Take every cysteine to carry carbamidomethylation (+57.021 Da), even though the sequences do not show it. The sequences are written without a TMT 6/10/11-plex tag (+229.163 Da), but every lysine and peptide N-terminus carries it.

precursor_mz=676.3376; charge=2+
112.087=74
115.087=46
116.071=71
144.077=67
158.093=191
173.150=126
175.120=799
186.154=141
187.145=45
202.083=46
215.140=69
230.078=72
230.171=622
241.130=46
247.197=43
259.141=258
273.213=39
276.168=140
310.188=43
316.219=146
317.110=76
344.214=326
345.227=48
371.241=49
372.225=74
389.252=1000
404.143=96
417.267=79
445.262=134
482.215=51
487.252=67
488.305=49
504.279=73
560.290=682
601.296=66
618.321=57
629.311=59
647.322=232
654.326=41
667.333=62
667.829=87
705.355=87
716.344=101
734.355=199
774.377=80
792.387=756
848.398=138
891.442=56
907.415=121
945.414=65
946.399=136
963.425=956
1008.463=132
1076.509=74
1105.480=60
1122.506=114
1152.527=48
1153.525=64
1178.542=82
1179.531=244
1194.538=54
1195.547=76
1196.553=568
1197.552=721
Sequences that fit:
- NTN[Deamidated]SSNN[Deamidated]LTR (99%)
Mods: deamidation on N3 and deamidation on N7; Formula: C50[13C]4H91N16[15N]O23; Protein's organism: Mus musculus; Measured neutral mass: 1350.661 Da; Residues whose order the peaks leave open: none
Ions assigned: {"389.252": "y3", "963.425": "b7", "175.120": "y1", "792.387": "y7", "560.290": "b3", "230.171": "whole tag", "344.214": "b1", "259.141": "y2-NH3", "647.322": "b4", "734.355": "b5", "158.093": "y1-NH3", "316.219": "a1", "276.168": "y2", "848.398": "b6", "946.399": "b7-NH3", "445.262": "b2", "1008.463": "y9", "907.415": "y8", "716.344": "b5-H2O", "404.143": "internal N[Deamidated]SSN", "667.829": "p-NH3++", "705.355": "y6", "774.377": "y7-H2O", "417.267": "a2", "317.110": "internal SNN[Deamidated]", "112.087": "immonium R-NH3", "372.225": "y3-NH3", "1076.509": "b8", "504.279": "y4", "230.078": "internal NN[Deamidated]", "215.140": "internal LT", "487.252": "y4-NH3", "601.296": "y5-NH3", "945.414": "b7-H2O", "667.333": "p-H2O++", "629.311": "b4-H2O", "618.321": "y5", "371.241": "y3-H2O", "202.083": "internal SN", "187.145": "internal LT-CO"}

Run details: Taxonomy: Mus musculus. The sample: strain: C57BL/6J; material: pancreatic islets.